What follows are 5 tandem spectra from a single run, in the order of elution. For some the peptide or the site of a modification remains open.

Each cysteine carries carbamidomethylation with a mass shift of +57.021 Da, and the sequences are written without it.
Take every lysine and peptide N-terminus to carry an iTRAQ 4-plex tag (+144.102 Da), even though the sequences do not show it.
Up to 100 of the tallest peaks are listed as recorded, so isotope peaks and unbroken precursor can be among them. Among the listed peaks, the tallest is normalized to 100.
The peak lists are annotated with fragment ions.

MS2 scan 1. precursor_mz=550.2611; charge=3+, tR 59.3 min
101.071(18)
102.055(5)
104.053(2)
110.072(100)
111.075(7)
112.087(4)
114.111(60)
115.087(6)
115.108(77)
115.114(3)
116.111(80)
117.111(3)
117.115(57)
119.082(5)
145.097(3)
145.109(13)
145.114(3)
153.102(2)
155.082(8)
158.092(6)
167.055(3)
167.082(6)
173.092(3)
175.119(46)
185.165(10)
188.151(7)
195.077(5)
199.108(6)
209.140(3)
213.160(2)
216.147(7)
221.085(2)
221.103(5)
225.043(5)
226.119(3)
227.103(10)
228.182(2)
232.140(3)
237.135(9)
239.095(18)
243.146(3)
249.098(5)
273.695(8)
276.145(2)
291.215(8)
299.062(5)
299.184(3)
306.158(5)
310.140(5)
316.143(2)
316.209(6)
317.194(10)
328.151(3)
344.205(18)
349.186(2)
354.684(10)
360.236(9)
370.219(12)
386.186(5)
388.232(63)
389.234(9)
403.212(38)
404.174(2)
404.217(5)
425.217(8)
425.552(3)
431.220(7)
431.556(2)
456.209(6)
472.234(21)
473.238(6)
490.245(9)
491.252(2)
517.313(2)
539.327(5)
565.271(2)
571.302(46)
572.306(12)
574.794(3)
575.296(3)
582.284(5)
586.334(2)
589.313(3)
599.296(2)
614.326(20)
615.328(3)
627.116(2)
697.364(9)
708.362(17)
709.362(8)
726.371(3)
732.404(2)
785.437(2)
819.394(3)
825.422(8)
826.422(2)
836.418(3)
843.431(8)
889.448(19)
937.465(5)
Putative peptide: no reliable match

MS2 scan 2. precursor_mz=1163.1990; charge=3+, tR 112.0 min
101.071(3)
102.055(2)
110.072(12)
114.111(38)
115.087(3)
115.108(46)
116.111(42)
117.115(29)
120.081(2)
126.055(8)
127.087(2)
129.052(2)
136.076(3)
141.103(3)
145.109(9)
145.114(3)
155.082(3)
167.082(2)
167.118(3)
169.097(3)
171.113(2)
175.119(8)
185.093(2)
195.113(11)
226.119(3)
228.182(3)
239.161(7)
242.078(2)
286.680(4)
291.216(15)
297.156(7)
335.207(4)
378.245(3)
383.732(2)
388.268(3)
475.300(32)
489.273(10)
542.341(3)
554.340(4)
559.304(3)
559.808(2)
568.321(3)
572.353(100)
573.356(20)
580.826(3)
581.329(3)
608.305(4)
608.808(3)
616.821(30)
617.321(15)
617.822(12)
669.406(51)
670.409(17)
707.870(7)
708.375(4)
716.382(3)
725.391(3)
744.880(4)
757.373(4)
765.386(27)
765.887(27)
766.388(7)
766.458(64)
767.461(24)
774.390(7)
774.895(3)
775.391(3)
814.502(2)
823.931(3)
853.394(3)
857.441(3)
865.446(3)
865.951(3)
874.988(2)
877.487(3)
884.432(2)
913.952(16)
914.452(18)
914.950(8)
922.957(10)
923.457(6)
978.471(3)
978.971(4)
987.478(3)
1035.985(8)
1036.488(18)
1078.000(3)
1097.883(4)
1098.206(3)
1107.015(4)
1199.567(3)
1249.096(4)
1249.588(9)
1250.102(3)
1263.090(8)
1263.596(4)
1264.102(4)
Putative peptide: unknown

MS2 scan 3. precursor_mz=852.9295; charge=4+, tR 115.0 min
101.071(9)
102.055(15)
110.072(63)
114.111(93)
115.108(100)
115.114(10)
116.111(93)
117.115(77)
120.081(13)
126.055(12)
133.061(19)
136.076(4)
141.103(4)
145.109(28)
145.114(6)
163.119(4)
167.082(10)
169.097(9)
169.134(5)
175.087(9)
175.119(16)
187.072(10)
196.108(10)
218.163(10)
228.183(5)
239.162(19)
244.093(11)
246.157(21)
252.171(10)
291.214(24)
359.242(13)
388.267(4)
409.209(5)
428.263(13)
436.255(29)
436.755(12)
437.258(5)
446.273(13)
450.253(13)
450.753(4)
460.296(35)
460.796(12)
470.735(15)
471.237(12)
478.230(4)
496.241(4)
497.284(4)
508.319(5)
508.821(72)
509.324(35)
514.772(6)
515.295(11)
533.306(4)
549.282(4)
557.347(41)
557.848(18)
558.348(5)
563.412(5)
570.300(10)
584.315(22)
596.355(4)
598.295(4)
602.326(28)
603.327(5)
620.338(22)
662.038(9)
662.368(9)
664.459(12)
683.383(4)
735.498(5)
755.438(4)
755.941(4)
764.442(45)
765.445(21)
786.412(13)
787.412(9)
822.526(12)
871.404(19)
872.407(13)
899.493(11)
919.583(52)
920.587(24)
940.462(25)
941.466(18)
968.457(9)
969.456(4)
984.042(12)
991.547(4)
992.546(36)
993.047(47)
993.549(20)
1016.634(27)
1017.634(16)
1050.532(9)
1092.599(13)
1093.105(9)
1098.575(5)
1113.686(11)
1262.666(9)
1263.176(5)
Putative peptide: none found

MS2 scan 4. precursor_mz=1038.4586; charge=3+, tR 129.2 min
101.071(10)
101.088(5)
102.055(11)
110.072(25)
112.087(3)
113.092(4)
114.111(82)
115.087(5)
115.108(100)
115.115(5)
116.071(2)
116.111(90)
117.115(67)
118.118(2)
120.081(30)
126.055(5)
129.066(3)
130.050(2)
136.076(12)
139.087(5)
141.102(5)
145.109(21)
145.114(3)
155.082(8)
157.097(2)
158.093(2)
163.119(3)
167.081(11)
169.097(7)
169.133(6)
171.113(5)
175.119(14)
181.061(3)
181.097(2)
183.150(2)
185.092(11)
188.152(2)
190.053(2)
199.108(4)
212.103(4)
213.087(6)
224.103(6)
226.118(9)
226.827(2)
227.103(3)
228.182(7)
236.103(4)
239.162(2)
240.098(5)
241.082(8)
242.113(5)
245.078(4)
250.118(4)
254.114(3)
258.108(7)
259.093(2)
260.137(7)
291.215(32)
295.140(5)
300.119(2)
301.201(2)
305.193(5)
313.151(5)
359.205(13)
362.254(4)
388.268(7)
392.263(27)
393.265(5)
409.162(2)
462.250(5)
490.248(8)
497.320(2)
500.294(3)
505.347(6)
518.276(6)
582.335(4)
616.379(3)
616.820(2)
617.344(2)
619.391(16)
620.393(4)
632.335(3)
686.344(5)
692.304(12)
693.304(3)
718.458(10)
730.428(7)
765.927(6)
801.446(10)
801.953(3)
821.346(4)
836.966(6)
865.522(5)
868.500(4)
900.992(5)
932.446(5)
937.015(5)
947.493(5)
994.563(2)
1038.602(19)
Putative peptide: not identified

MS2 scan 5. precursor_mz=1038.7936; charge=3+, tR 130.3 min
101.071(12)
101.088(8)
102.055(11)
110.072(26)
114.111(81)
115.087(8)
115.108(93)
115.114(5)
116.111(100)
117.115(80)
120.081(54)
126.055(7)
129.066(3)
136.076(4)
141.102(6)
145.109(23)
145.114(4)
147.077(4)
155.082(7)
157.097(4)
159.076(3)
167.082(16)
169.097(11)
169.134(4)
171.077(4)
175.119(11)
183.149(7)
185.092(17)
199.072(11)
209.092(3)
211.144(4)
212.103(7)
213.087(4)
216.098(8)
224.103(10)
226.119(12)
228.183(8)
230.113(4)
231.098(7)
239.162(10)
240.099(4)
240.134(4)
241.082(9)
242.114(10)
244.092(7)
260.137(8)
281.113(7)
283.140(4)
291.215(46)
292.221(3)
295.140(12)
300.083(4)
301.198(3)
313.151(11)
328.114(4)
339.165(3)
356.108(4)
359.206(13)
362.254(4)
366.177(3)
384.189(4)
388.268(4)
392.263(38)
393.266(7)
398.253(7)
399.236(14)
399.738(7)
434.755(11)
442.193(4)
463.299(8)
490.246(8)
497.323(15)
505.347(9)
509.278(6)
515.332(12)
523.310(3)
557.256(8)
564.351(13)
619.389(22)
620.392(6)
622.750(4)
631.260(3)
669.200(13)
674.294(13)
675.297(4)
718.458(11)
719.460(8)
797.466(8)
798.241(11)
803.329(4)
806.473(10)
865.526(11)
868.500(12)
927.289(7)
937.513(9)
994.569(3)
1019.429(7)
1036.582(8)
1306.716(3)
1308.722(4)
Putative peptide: no confident match

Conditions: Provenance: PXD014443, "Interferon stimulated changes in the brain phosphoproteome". The biological source of the sample is Mus musculus. The sample: material: primary astrocytes; extract: singly phosphorylated peptides; fraction: 2. Digested with trypsin. Measured on Q Exactive.